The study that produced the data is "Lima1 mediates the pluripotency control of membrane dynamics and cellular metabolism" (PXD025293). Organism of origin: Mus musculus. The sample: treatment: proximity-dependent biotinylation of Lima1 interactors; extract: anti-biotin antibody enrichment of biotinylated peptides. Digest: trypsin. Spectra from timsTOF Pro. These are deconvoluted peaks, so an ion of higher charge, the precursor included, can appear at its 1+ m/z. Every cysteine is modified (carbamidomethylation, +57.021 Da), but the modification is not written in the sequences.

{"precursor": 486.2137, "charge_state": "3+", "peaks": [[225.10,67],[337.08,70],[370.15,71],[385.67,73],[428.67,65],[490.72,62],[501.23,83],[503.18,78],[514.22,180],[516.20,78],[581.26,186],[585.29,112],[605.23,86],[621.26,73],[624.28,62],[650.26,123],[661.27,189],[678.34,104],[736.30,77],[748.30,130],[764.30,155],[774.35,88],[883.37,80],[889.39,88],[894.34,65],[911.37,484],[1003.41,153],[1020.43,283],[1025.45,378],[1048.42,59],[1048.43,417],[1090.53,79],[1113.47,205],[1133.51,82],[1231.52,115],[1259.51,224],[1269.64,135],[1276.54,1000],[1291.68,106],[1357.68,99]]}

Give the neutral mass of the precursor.
That works out to 1455.619 Da: (m/z − 1.00728) × 3.

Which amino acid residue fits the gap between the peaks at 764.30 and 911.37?
The residue mass of phenylalanine (F) is 147.07, which matches the gap of 147.07.

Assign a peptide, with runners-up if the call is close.
* YSHDFNFHINY (99%)

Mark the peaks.
int SH: 225.10
b_3-H2O: 370.15
b_4: 503.18
b_8-NH3++: 516.20
b_9++: 581.26
b_5: 650.26
a_6: 736.30
b_6: 764.30
a_7: 883.37
b_7-NH3: 894.34
b_7: 911.37
a_8: 1020.43
b_8: 1048.43
y_10-NH3: 1276.54

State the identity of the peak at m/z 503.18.
The peak at m/z 503.18 comes from b_4, that is, the first 4 residues (YSHD), charge 1+.

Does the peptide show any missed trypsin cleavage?
Zero missed sites.

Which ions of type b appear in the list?
b4, b5, b6, b7, b8 and b9.

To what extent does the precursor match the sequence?
m/z (calc) = 486.2142; error = -1.0 ppm.